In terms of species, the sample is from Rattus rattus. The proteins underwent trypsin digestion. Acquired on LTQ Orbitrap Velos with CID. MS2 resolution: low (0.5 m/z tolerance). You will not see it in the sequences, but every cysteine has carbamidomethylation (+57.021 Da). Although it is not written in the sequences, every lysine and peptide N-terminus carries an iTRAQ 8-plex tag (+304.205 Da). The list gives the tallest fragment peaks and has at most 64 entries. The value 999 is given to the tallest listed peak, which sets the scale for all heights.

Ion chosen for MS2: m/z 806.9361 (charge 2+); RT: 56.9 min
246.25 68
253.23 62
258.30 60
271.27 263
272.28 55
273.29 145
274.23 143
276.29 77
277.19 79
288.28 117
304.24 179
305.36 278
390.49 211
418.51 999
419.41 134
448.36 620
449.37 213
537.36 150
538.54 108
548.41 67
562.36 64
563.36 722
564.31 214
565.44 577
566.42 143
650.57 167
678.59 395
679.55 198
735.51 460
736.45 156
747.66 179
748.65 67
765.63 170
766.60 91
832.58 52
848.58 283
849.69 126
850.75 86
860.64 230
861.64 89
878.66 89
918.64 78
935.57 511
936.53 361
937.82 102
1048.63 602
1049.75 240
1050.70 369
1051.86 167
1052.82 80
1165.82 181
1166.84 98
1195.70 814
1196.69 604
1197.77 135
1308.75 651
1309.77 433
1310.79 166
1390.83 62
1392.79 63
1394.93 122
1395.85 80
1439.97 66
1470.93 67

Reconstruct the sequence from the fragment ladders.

Precursor m/z = 806.9361, charge = 2+, neutral mass = 1611.858 Da.

y series, read from the C-terminus, beginning at water plus a proton (19.018):
y2 288.28: +269.26 = maybe L/I + R; order not shown
y3 448.36: +160.08 = C(+57.02)
y4 563.36: +115.00 = D
y6 735.51: +172.15 = maybe A + T, or D + G; order not shown
y7 848.58: +113.07 = L/I
y8 935.57: +86.99 = S
y9 1048.63: +113.06 = L/I
y10 1195.70: +147.07 = F
Subtract the last y ion from the whole peptide (MH+): 417.16 = L/I with the terminal +304.21

Stepping through the b ions from the N-terminus, beginning from a proton (1.007):
b1 418.51: +417.50 = L/I with the terminal +304.21
b2 565.44: +146.93 = F
b3 678.59: +113.15 = L/I
b4 765.63: +87.04 = S
b5 878.66: +113.03 = L/I
b7 1050.70: +172.04 = maybe A + T, or D + G; order not shown
b8 1165.82: +115.12 = D
The last b ion falls 429.03 short of MH+ minus water, which corresponds to a stretch that the mass alone does not identify

Reading, N- to C-terminus: LFLSL[172.04]DC[269.26] (unresolved stretches are given as masses). I and L are not distinguished.

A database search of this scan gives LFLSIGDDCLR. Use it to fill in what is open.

172.04 Da is GD, whose residues add up to 172.048.
269.26 Da is LR, whose residues add up to 269.185.
Whole peptide: calculated 1611.860 Da, measured 1611.858.

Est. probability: 0.99
Peak annotations: 271.27 (y2-NH3); 288.28 (y2); 390.49 (a1); 418.51 (b1); 419.41 (b1 isotope); 448.36 (y3); 449.37 (y3 isotope); 537.36 (a2); 548.41 (b2-NH3); 563.36 (y4); 564.31 (y4 isotope); 565.44 (b2); 566.42 (b2 isotope); 650.57 (a3); 678.59 (b3); 679.55 (b3 isotope); 735.51 (y6); 736.45 (y6 isotope); 747.66 (b4-H2O); 748.65 (b4-H2O isotope); 765.63 (b4); 766.60 (b4 isotope); 848.58 (y7); 849.69 (y7 isotope); 860.64 (b5-H2O); 861.64 (b5-H2O isotope); 878.66 (b5); 935.57 (y8); 936.53 (y8 isotope); 1048.63 (y9); 1049.75 (y9 isotope); 1050.70 (b7); 1051.86 (b7 isotope); 1165.82 (b8); 1166.84 (b8 isotope); 1195.70 (y10); 1196.69 (y10 isotope)